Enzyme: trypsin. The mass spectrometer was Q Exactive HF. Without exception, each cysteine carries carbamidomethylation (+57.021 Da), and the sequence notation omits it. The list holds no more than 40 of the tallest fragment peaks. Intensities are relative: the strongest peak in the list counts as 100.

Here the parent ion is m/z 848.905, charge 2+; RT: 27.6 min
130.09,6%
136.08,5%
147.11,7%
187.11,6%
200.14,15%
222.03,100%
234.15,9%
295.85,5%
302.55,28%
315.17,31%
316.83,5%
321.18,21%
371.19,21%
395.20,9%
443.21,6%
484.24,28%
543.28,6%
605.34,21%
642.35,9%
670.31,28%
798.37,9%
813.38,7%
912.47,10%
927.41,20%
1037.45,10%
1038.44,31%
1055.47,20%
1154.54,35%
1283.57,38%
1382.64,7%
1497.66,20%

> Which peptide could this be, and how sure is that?
AKDVEVQEQGEYSSK
Chance of being right: 0.99
Other candidates: n/a

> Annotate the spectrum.
1283.57  y11
1154.54  y10
315.17  b3
1038.44  y9-NH3
484.24  y4
670.31  y6
321.18  y3
927.41  y8
1497.66  y13
1055.47  y9
200.14  b2
1037.45  y9-H2O
234.15  y2
642.35  b6
798.37  y7
813.38  y14++
147.11  y1
1382.64  y12
443.21  int. DVEV
130.09  y1-NH3
543.28  b5
136.08  imm Y

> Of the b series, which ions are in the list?
b2, b3, b5 and b6.

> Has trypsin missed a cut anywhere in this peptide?
1, located after K2.

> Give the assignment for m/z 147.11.
The signal at m/z 147.11 corresponds to y1, namely the last residue (K), charge 1+.

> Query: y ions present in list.
y1, y2, y3, y4, y6, y7, y8, y9, y10, y11, y12, y13 and y14.